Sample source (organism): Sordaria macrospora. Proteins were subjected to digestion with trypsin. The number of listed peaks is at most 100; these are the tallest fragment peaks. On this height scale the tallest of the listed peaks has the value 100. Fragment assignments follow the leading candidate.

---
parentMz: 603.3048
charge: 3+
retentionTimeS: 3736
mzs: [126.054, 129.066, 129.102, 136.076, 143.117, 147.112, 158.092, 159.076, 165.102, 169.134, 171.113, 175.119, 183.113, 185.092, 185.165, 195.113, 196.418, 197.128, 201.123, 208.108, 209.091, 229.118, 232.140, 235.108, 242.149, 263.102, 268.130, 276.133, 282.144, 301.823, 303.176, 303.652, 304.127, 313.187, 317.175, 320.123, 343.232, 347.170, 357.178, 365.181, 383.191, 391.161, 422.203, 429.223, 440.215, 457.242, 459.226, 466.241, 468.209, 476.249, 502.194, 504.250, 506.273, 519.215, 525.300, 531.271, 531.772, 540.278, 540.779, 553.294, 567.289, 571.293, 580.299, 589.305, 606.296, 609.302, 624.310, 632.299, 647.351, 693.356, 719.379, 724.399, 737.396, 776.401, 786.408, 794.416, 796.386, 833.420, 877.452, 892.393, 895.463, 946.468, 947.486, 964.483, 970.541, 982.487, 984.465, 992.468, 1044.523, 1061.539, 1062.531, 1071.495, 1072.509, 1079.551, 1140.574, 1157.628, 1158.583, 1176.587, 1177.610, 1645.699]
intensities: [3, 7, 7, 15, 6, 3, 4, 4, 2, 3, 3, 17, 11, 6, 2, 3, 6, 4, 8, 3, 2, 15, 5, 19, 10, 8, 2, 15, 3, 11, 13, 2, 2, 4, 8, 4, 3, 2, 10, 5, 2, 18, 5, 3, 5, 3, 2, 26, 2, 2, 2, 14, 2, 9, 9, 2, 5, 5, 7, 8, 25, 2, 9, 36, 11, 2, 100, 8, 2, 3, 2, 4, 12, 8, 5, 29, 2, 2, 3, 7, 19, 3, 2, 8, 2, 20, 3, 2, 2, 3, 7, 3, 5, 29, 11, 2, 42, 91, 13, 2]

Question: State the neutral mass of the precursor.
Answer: (m/z − 1.00728) × 3 = 1806.893 Da.

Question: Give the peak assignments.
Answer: {"y1 +R": 175.12, "y2 +G": 232.14, "y3 +A": 303.18, "y4 +Y": 466.24, "y5 +T": 567.29, "y6 +G": 624.31, "y7 +L": 737.40, "y8 +G": 794.42, "y9 +T": 895.46, "y10 +S": 982.49, "y11 +P": 1079.55, "y11^2": 540.28, "y12 +P": 1176.59, "b2 +GA": 129.07, "b3 +I": 242.15, "b4 +D": 357.18, "b5 +F": 504.25, "b6 +Q": 632.30, "y1-NH3": 158.09, "y6-H2O": 606.30, "y6-H2O^2": 303.65, "y7-H2O": 719.38, "y8-H2O": 776.40, "y9-H2O": 877.45, "y10-H2O": 964.48, "y11-H2O": 1061.54, "y11-NH3": 1062.53, "y11-H2O^2": 531.27, "y11-NH3^2": 531.77, "y12-H2O": 1158.58, "a5": 476.25, "internal-GL-CO": 143.12, "internal-TG": 159.08, "internal-GL": 171.11, "internal-PS": 185.09, "internal-PP": 195.11, "internal-ID-CO": 201.12, "internal-ID": 229.12, "internal-YA": 235.11, "internal-DF": 263.10, "internal-FQ": 276.13, "internal-PPS": 282.14, "internal-PPST": 383.19, "internal-DFQ": 391.16, "internal-PPSTG": 440.22, "internal-PPSTGL": 553.29, "immonium Y": 136.08}

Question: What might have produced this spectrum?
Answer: GAIDFQPPSTGLGTYAGR, 0.99